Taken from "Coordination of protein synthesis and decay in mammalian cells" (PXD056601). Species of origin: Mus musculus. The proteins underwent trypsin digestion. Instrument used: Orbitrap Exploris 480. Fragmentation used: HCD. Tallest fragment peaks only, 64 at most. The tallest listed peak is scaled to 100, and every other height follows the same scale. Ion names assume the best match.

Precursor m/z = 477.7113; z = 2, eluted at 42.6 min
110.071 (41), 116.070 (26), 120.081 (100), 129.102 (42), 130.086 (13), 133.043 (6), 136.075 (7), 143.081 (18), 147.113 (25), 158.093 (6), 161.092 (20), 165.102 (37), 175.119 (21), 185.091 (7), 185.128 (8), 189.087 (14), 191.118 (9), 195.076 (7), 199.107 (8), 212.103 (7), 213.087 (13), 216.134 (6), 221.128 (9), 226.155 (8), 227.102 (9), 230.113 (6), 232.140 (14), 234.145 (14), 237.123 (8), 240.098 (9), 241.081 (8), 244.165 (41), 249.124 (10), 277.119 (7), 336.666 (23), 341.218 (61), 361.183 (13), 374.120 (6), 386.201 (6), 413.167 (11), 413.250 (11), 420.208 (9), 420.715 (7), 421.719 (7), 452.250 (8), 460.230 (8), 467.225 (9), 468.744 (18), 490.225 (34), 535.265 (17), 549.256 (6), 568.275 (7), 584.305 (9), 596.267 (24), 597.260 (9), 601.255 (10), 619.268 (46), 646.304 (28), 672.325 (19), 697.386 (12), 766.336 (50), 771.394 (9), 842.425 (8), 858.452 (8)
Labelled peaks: 175.119 is y1 +R, 232.140 is y2 +G, 361.183 is y3 +E, 490.225 is y4 +E, 619.268 is y5 +E, 766.336 is y6 +F, 189.087 is b2 +ST, 158.093 is y1-NH3, 601.255 is y5-H2O, 161.092 is a2, 120.081 is immonium F
Match: STFEEEGR
Estimated probability: 99%
Modifications: none | Molecular formula: C39H59N11O17 | Calculated mass: 953.4090 Da | Precursor error: -1.0 ppm | Backbone bonds with an ion: 6 of 7 | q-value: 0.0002 | Protein: Rab3 GTPase-activating protein catalytic subunit (Rab3gap1, Q80UJ7) | Observed mass: 953.408 Da | Residues whose order the peaks leave open: S1-T2
Looks chimeric with: IAVHC[+57.0215]TVR [z=2] - 185.128 is b2, 535.265 is y4, 672.325 is y5, 771.394 is y6, 842.425 is y7